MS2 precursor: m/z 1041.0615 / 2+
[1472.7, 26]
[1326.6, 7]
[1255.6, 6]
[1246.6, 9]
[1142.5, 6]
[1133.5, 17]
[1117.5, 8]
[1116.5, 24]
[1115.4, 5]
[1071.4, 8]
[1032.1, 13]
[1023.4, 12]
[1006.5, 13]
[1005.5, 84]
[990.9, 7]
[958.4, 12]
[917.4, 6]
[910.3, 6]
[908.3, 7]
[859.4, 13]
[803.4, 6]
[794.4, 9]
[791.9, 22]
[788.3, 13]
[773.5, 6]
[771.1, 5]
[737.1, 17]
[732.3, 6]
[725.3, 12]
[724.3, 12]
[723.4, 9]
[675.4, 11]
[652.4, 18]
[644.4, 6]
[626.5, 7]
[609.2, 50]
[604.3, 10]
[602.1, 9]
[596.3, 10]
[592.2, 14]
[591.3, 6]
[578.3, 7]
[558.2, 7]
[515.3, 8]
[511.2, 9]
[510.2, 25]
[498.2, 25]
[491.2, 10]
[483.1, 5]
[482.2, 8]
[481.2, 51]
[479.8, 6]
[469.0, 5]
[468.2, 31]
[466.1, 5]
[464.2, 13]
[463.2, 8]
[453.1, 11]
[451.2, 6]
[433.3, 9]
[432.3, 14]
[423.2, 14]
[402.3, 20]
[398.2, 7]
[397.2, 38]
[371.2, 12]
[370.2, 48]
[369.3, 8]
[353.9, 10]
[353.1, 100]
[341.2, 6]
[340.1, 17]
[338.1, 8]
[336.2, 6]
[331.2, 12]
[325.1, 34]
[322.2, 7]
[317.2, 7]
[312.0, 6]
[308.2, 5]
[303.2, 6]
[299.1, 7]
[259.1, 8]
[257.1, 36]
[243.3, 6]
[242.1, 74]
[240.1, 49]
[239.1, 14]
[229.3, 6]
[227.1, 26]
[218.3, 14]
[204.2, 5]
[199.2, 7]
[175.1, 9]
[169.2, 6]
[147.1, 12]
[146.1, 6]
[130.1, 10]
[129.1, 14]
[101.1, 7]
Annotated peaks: y1 (147.1); y3 (331.2); y4 (402.3); y5 (515.3); y6 (652.4); y7 (723.4); y8 (794.4); y9 (908.3); y10 (1005.5); y11 (1133.5); y12 (1246.6); y14 (1472.7); y14²⁺ (737.1); b2 (240.1); b3 (353.1); b4 (481.2); b5 (609.2); y1-H2O (129.1); y5-NH3 (498.2); y11-NH3 (1116.5); y15-H2O²⁺ (791.9); b3-NH3 (336.2); b4-H2O (463.2); b4-NH3 (464.2); b5-H2O (591.3); b5-NH3 (592.2); a3 (325.1); a4 (453.1); prec-H2O²⁺ (1032.1); b4 13C (482.2); y10 13C (1006.5); y11-NH3 13C (1117.5)
Best candidate: [Gln->pyro-Glu]-QQLQQPEIQPNAAHLALAK, 0.99
PTMs: cyclisation to pyroglutamate on the N-terminus; Mass error: +0.9 ppm; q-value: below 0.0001; Stretches of unproven order: Q1-Q2, P6-E7, L17-A18

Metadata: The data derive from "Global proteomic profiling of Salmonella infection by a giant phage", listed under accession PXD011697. In terms of species, the sample is from Salmonella phage SPN3US. Sample conditions: material: cells; medium: M9CA medium with glucose. The proteins had been digested by trypsin. The mass spectrometer was Orbitrap Fusion Lumos. Fragment masses are of low resolution, good to about 0.5 m/z.